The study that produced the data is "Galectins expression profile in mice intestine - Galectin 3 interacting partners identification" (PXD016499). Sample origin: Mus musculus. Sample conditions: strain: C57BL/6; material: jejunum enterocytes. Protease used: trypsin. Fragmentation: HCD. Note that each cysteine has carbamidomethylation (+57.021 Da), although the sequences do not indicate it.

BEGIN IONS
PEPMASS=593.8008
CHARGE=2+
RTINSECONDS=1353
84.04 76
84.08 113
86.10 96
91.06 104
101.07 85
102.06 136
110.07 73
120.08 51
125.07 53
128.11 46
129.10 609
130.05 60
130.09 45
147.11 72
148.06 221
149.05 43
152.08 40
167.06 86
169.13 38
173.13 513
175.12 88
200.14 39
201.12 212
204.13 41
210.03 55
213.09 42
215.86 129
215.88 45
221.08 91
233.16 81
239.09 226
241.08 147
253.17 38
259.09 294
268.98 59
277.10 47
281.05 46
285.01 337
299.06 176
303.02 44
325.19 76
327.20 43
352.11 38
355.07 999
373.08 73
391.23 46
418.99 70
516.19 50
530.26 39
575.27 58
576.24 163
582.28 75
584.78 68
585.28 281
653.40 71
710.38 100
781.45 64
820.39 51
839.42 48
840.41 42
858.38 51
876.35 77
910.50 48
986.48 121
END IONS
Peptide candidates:
  TVKPVQQEEE (secure, 99%)
Formula: C50H83N13O20 | Calculated monoisotopic mass: 1185.5877 Da | Mass error: -0.6 ppm | Matched intensity: 31% | Cleavages seen: 6 of 9 | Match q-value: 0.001 | Organism: Mus musculus | Observed mass: 1185.587 Da | Order not shown by the fragments: T1-V2, P4-Q6
Peaks accounted for: a2 (173.13); y2-H2O (259.09); y1 (148.06); b2 (201.12); Imm-E (102.06); y8 (986.48); Imm-K-NH3 (84.08); Imm-Q (101.07); Imm-E-H2O (84.04); int PVQ (325.19); b6 (653.40); b7 (781.45); y1-H2O (130.05); y7 (858.38); y4-H2O (516.19); b8 (910.50); y2 (277.10); b7++ (391.23); b6++ (327.20)